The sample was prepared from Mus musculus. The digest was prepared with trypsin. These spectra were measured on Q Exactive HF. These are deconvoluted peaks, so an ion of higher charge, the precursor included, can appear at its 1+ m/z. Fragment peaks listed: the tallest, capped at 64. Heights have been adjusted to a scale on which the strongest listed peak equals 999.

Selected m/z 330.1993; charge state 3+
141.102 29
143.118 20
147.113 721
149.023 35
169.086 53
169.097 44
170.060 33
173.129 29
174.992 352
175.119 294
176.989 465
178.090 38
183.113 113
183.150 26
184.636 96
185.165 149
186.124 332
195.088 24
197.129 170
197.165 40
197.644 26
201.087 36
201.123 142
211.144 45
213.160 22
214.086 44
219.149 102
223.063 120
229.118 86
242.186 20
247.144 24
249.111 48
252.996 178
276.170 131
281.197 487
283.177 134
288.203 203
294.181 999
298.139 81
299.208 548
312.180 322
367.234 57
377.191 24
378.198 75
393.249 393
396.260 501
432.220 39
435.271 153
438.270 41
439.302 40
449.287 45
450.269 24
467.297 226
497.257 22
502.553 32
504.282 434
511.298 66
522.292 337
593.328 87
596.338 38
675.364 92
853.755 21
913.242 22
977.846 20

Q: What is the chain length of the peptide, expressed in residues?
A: A total of 9 residues.

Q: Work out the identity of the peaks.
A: 141.102 -> b3-H2O^2+ | 147.113 -> y1 | 169.097 -> b2-NH3 | 183.150 -> internal-LP-CO | 186.124 -> b2 | 197.129 -> y3^2+ | 201.087 -> internal-AE | 201.123 -> internal-EV-CO | 211.144 -> internal-LP | 219.149 -> internal-VF-CO | 229.118 -> internal-EV | 242.186 -> internal-KL | 247.144 -> internal-VF | 276.170 -> y2-H2O | 281.197 -> b3-H2O | 294.181 -> y2 | 298.139 -> internal-PAE | 299.208 -> b3 | 393.249 -> y3 | 396.260 -> b4 | 439.302 -> a5 | 449.287 -> b5-H2O | 450.269 -> b5-NH3 | 467.297 -> b5 | 504.282 -> y4-H2O | 522.292 -> y4 | 593.328 -> y5 | 596.338 -> b6

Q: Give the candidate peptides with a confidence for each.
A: GKLPAEVFK (prob. 99%)

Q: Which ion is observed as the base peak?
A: Ion: y2. m/z: 294.181. Corresponds to the last 2 residues (FK), charge 1+.

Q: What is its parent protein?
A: Bifunctional polynucleotide phosphatase/kinase (Pnkp, Q9JLV6), residues 224 to 232.

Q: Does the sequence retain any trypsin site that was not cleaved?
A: 1 (after K2).

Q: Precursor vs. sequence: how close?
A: The computed m/z is 330.1990; the error is therefore +0.8 ppm.